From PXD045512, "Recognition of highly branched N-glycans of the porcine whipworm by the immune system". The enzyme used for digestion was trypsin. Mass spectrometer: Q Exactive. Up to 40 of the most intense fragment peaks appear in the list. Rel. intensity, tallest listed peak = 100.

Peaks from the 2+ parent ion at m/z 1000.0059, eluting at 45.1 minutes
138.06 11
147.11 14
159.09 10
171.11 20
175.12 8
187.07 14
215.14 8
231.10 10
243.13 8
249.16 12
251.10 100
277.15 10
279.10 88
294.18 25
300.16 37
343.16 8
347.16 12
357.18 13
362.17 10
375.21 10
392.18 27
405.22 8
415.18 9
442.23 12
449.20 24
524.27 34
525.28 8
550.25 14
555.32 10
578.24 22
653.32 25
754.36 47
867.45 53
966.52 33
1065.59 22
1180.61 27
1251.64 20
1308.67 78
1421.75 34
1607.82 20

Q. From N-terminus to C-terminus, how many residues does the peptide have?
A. Length: 18 residues.

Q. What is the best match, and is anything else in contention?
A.
1. DYLGELGADVVLTETEFK 0.90

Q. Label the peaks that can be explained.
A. 251.10 is a(2), 279.10 is b(2), 1308.67 is y(12), 867.45 is y(7), 754.36 is y(6), 300.16 is internal LGE, 524.27 is y(4), 1421.75 is y(13), 966.52 is y(8), 1180.61 is y(10), 392.18 is b(3), 653.32 is y(5), 294.18 is y(2), 449.20 is b(4), 1065.59 is y(9), 578.24 is b(5), 1607.82 is y(15), 171.11 is internal LG, 1251.64 is y(11), 550.25 is a(5), 187.07 is internal GE, 147.11 is y(1), 357.18 is internal GELG, 277.15 is y(2)-NH3, 231.10 is internal TE, 215.14 is internal LT, 343.16 is internal GADV, 405.22 is y(3)-H2O, 243.13 is internal EL

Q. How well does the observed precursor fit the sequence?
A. Computed m/z 999.9990, giving +6.9 ppm error.

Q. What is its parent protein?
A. Enoyl-[acyl-carrier-protein] reductase, mitochondrial (M513_04024, A0A085NSU2), residues 211 to 228.